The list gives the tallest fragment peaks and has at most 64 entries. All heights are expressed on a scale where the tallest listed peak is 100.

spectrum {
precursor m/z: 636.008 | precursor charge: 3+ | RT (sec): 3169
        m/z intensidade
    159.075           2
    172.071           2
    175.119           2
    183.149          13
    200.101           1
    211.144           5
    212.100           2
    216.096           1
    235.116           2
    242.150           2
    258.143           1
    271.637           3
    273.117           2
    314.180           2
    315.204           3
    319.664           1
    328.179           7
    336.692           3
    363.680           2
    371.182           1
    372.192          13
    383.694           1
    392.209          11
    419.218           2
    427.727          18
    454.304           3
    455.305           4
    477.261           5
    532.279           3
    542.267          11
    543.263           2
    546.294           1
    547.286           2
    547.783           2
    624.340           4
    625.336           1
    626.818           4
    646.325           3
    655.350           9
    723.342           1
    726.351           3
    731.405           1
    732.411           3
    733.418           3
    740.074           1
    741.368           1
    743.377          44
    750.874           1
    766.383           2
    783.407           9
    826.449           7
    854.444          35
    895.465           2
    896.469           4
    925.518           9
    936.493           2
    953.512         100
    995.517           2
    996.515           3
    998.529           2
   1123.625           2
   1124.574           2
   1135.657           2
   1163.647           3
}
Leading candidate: RQEQIQAVPIPNSQAAR
Reliability: confident
Modified residues: none | Formula: C80H136N28O26 | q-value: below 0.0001 | Precursor neutral mass: 1905.002 Da | Stretches of unproven order: R1-Q4, P9-I10, S13-A16
Peak labels:
y1 175.119
int(PI-CO) 183.149
int(QA) 200.101
int(PI) 211.144
int(PN) 212.100
int(SQ) 216.096
int(QI) 242.150
b4 2+ 271.637
b5-NH3 2+ 319.664
b5 2+ 328.179
y7-NH3 2+ 363.680
y7 2+ 372.192
b6-NH3 2+ 383.694
b6 2+ 392.209
b7-NH3 2+ 419.218
b7 2+ 427.727
b8 2+ 477.261
y5 532.279
b4 542.267
y6 646.325
b5 655.350
y7-NH3 726.351
y7 743.377
b6-NH3 766.383
b6 783.407
a7 826.449
b7 854.444
a8 925.518
b8-NH3 936.493
b8 953.512
y11 1123.625
a10 1135.657
b10 1163.647

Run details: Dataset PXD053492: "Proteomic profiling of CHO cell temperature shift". The sample was obtained from Cricetulus griseus. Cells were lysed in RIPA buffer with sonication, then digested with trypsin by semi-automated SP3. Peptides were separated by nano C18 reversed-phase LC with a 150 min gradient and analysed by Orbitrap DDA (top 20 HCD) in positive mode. Recorded for this sample: strain: CHO-K1 (monoclonal antibody producing); material: cells; medium: SFM-II; treatment: temperature shift to 31 °C. The peptides result from digestion with trypsin. Tandem mass spectra were obtained on Orbitrap Eclipse by means of HCD fragmentation.